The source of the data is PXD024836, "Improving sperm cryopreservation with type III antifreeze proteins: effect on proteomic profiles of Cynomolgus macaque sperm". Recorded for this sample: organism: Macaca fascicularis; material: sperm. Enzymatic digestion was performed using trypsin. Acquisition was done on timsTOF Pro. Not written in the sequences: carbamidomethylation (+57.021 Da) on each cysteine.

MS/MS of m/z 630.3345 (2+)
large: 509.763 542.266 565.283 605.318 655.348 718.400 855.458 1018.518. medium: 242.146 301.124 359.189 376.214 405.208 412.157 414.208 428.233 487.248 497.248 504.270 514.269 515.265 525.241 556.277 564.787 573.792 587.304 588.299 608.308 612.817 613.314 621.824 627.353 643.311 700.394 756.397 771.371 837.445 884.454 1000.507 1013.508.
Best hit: IQYHLTQQTK [near certain, 99%]
Calculated monoisotopic mass: 1258.6670 Da
Error: -9.9 ppm
Share of listed intensity explained: 84%
Cleavages seen: 7 of 9
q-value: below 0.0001
Specificity: one end was not made by the enzyme
Ions assigned: b2 242.15; int(YH) 301.12; y3-NH3 359.19; y3 376.21; b3 405.21; int(YHL) 414.21; y7²⁺ 428.23; y4-NH3 487.25; y4 504.27; y8²⁺ 509.76; a4 514.27; b4-NH3 525.24; b4 542.27; y9-H2O²⁺ 564.79; y9-NH3²⁺ 565.28; y9²⁺ 573.79; y5-H2O 587.30; y5 605.32; parent-NH3²⁺ 621.82; a5 627.35; b5 655.35; y6-H2O 700.39; y6 718.40; b6 756.40; y7-H2O 837.45; y7 855.46; b7 884.45; y8-H2O 1000.51; y8 1018.52